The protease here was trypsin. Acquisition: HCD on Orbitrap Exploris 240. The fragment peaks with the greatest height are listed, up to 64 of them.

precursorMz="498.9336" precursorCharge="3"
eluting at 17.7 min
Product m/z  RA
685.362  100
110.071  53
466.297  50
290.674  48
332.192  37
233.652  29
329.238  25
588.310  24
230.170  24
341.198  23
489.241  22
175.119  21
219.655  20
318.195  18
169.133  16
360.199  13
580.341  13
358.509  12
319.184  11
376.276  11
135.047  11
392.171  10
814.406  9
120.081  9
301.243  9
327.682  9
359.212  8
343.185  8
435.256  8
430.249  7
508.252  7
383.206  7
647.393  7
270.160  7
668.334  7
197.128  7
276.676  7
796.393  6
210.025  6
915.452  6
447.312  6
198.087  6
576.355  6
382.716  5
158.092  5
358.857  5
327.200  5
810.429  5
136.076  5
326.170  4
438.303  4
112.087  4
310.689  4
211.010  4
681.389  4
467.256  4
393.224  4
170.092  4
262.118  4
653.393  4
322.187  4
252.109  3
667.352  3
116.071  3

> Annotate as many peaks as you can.
175.12 is y1; 360.20 is y3; 489.24 is y4; 588.31 is y5; 685.36 is y6; 343.19 is y6²⁺; 814.41 is y7; 915.45 is y8; 329.24 is b1; 466.30 is b2; 233.65 is b2²⁺; 580.34 is b3; 290.67 is b3²⁺; 681.39 is b4; 341.20 is b4²⁺; 810.43 is b5; 158.09 is y1-NH3; 667.35 is y6-H2O; 668.33 is y6-NH3; 796.39 is y7-H2O; 332.19 is b4-H2O²⁺; 301.24 is a1; 438.30 is a2; 653.39 is a4; 169.13 is PV-CO internal; 197.13 is PV internal; 252.11 is HN internal; 326.17 is EPV internal; 110.07 is imm(H); 112.09 is imm(R-NH3); 230.17 is tag ion

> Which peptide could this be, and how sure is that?
[TMT6plex]-VHNTEPVENAR
Est. probability: 99%
Not ruled out: none

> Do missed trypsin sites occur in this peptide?
No missed cleavages.

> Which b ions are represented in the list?
b1, b2, b3, b4 and b5.